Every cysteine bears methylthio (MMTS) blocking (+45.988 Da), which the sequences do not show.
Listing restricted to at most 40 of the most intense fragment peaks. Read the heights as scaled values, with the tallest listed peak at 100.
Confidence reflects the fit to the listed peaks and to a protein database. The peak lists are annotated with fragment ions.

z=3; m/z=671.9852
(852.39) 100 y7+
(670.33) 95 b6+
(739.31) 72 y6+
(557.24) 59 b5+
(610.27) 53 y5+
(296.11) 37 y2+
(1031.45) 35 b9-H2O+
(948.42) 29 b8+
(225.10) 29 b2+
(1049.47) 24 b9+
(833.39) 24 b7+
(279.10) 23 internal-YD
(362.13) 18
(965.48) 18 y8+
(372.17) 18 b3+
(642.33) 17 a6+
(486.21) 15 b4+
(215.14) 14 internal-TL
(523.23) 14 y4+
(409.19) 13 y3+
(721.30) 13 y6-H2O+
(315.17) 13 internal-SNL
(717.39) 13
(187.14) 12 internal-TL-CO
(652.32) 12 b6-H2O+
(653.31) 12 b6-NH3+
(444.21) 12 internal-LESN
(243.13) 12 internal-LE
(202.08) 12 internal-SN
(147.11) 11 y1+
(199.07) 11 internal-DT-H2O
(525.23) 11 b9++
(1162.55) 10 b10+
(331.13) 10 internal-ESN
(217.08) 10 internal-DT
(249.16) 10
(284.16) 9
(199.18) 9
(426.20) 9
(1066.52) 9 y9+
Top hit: SHFNALYDTLLESNLCK
Chance of being right: 0.99
Formula: C88H136N22O28S2; Calculated mass: 2012.9336 Da; Backbone bonds with an ion: 15 of 16; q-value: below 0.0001; Source protein: 26S proteasome regulatory subunit RPN6 (RPN6, Q12377); Position in protein: 333-349; Neutral mass: 2012.934 Da; Order not shown by the fragments: S1-H2

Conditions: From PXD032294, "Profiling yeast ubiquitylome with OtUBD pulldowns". The biological source of the sample is Saccharomyces cerevisiae. Sample conditions: material: whole cell lysate, affinity pulldown eluate; medium: YPD; time: mid-exponential phase. Enzyme: trypsin. Data acquired on Q Exactive.